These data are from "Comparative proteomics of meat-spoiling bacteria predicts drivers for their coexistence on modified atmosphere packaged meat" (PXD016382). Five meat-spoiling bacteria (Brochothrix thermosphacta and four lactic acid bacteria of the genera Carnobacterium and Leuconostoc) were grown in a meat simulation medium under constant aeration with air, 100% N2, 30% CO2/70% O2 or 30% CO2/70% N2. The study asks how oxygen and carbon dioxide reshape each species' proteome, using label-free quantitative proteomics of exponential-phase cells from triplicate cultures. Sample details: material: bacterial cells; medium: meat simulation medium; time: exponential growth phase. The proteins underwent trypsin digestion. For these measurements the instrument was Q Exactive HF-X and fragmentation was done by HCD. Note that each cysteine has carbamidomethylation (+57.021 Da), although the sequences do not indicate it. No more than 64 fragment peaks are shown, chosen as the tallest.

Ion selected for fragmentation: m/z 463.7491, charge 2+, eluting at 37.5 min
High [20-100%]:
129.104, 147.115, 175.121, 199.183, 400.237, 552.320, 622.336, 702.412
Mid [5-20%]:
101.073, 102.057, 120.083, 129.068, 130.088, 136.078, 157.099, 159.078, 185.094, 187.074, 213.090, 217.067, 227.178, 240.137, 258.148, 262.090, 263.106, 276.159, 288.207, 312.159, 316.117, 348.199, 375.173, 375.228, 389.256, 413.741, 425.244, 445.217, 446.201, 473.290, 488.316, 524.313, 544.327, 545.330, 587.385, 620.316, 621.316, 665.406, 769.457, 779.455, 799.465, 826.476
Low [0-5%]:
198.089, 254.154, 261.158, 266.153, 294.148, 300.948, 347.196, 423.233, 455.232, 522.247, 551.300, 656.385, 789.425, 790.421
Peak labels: {"immonium Y": 136.08, "y1": 175.12, "b2-CH4SO": 198.09, "b2": 262.09, "y2": 288.21, "b3": 375.17, "y3": 389.26, "precursor-NH3++": 455.23, "y4": 552.32, "y5": 665.41, "y6": 779.46}
Hits:
* M[+15.9949]NIYTIR, probability 0.99
Mods: oxidation on M1 | Elemental formula: C40H67N11O12S | Mass error: +15.6 ppm | Intensity explained: 16% | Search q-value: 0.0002 | Measured neutral mass: 925.484 Da